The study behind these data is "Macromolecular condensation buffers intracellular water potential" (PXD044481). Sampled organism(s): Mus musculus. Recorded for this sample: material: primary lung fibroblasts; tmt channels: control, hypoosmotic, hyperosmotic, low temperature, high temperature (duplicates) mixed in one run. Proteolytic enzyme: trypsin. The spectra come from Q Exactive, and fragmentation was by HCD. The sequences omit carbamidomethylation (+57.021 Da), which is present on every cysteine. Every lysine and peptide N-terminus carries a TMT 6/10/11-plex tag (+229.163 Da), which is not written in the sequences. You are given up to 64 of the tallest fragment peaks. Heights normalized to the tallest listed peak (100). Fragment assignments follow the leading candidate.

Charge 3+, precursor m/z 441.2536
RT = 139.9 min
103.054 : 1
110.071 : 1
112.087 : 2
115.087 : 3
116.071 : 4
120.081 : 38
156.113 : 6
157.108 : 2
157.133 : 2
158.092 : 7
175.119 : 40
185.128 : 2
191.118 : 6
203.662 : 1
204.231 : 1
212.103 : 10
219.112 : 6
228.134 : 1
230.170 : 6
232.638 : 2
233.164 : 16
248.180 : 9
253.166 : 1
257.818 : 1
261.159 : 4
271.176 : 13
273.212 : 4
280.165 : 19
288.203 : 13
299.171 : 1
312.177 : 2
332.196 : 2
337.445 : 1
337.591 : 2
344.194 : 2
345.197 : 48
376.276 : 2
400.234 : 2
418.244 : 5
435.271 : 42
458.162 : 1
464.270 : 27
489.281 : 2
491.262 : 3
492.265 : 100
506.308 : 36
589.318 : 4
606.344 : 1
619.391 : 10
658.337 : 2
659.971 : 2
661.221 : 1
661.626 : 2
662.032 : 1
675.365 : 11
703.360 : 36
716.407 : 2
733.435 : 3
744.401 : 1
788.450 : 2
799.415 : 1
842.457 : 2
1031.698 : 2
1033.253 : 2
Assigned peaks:
  492.27 b2
  345.20 b1
  435.27 y3
  175.12 y1
  120.08 immonium F
  506.31 y4
  703.36 b4
  464.27 a2
  233.16 int(FI-CO)
  288.20 y2
  271.18 y2-NH3
  675.37 a4
  212.10 int(PN)
  619.39 y5
  158.09 y1-NH3
  219.11 int(AF)
  230.17 tag ion
  191.12 int(AF-CO)
  418.24 y3-NH3
  589.32 b3
  261.16 int(FI)
  733.44 y6
  716.41 y6-NH3
  112.09 immonium R-NH3
  332.20 int(LAF)
  157.13 int(LA-CO)
  185.13 int(LA)
  489.28 y8 2+
  157.11 y1-H2O
  299.17 int(NLA)
  799.42 b5-NH3
  228.13 int(NL)
Putative IDs: {"DFPNLAFIR": 0.99}
Chemical formula: C60[13C]4H97N14[15N]O15
Error: -0.3 ppm
Matched intensity: 85%
Bonds covered: 8 of 8
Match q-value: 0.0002
Protein match: Prolargin (Prelp, Q9JK53)
Location: 260-268
Protein's organism: Mus musculus
Neutral mass: 1320.739 Da